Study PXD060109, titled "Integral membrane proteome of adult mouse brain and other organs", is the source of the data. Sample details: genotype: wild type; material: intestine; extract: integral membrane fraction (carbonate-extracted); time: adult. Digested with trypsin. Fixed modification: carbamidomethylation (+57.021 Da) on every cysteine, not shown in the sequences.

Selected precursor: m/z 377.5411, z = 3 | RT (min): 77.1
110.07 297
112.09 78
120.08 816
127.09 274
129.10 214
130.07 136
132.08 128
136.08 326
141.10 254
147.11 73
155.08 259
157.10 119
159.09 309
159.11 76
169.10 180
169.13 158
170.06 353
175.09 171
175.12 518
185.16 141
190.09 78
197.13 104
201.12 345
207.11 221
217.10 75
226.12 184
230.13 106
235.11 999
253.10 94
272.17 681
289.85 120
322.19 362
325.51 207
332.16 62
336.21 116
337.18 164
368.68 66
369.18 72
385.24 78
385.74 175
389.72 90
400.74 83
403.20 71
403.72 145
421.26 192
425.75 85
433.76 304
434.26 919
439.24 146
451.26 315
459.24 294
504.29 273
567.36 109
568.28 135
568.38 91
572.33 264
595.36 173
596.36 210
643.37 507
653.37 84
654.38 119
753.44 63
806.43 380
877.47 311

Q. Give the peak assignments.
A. y1 175.12, y2 322.19, y3 459.24, y3^2+ 230.13, y4 572.33, y5 643.37, y6 806.43, y6^2+ 403.72, y7 877.47, y7^2+ 439.24, y8^3+ 325.51, b2 157.10, a2 129.10, internal-GPA 226.12, internal-PAY 332.16, internal-PAYA 403.20, immonium H 110.07, immonium R-NH3 112.09, immonium F 120.08, immonium Y 136.08

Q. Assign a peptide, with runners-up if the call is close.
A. VGPAYALHFR (confidence 99%)